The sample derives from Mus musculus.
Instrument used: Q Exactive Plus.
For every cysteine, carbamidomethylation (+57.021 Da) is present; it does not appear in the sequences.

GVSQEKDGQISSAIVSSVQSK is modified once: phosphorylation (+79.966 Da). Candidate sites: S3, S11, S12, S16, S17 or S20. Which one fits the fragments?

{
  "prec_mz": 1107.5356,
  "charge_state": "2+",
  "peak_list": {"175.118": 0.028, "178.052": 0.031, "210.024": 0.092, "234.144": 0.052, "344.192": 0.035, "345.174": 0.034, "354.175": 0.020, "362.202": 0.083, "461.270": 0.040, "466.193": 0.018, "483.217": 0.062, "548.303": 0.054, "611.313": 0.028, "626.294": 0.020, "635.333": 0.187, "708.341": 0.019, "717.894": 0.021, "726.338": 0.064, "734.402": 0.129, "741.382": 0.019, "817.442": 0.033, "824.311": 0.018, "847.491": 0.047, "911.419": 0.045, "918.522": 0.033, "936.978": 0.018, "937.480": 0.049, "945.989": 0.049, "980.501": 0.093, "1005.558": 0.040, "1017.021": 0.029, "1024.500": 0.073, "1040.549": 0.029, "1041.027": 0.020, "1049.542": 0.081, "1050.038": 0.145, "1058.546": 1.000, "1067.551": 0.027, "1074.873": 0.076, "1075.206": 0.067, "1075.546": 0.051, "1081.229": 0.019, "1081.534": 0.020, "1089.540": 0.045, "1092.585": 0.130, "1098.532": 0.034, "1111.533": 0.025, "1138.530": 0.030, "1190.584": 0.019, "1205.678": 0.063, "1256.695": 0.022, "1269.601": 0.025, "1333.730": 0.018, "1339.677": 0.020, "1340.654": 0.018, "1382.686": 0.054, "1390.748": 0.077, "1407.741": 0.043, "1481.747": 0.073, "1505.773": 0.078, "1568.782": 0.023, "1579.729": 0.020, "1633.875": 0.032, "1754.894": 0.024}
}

So it is S3: GVS(+79.97)QEKDGQISSAIVSSVQSK. When tested against y11+ at 1092.585, y14+ at 1390.748 and y15+ at 1505.773, the placement at S3 holds and the placement at S11 does not. A modification at S3 accounts for y11+ at 1092.585, y14+ at 1390.748 and y15+ at 1505.773, whereas one at S12 does not. The signal assigned to y6+ at 635.333, y7+ at 734.402 and y11+ at 1092.585 is compatible with S3 and not with S16.

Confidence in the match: 99%
Peak annotations: 234.144 (y2+), 362.202 (y3+), 461.270 (y4+), 548.303 (y5+), 635.333 (y6+), 734.402 (y7+), 847.491 (y8+), 918.522 (y9+), 1005.558 (y10+), 1092.585 (y11+), 1205.678 (y12+), 1333.730 (y13+), 1390.748 (y14+), 1505.773 (y15+), 1633.875 (y16+), 817.442 (y16++), 945.989 (y18++), 824.311 (b7+), 1579.729 (b15+), 344.192 (y3-H2O+), 345.174 (y3-NH3+), 936.978 (y18-H2O++), 937.480 (y18-NH3++), 980.501 (y19-H3PO4++), 354.175 (b4-H3PO4+), 483.217 (b5-H3PO4+), 611.313 (b6-H3PO4+), 726.338 (b7-H3PO4+), 911.419 (b9-H3PO4+), 1024.500 (b10-H3PO4+), 1111.533 (b11-H3PO4+), 1269.601 (b13-H3PO4+), 1382.686 (b14-H3PO4+), 1481.747 (b15-H3PO4+), 741.382 (b15-H3PO4++), 1568.782 (b16-H3PO4+), 1754.894 (b18-H3PO4+), 1058.546 (precursor-H3PO4++), 1098.532 (precursor-H2O++)